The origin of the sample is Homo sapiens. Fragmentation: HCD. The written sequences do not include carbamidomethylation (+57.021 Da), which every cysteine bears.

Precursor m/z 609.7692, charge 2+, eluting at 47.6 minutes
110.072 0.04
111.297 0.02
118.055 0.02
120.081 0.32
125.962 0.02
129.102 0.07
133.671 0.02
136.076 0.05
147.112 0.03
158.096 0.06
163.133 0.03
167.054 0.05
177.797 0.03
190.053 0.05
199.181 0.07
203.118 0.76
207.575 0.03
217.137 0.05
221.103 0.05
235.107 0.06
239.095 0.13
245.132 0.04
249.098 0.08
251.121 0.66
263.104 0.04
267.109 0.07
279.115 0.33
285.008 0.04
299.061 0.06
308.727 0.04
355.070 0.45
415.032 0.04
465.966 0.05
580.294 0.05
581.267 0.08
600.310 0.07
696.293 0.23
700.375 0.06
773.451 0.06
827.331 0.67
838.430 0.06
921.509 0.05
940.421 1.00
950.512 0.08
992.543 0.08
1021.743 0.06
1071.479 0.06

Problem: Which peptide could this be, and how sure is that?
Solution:
- FMIMDRFGSD	99%

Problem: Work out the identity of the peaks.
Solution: 120.08 is F immonium, 217.14 is MI-CO internal, 245.13 is MI internal, 251.12 is a(2), 279.12 is b(2), 581.27 is y(5), 696.29 is y(6), 827.33 is y(7), 940.42 is y(8)

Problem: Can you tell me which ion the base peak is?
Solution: That peak, m/z 940.421, is y(8): the last 8 residues (IMDRFGSD), charge 1+.

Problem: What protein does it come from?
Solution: Serine/threonine-protein kinase VRK1 (VRK1, Q99986), residues 128 to 137.

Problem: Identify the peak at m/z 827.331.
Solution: Peak at m/z 827.331, assigned y(7): the last 7 residues (MDRFGSD), charge 1+.

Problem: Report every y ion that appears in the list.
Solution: y5, y6, y7 and y8.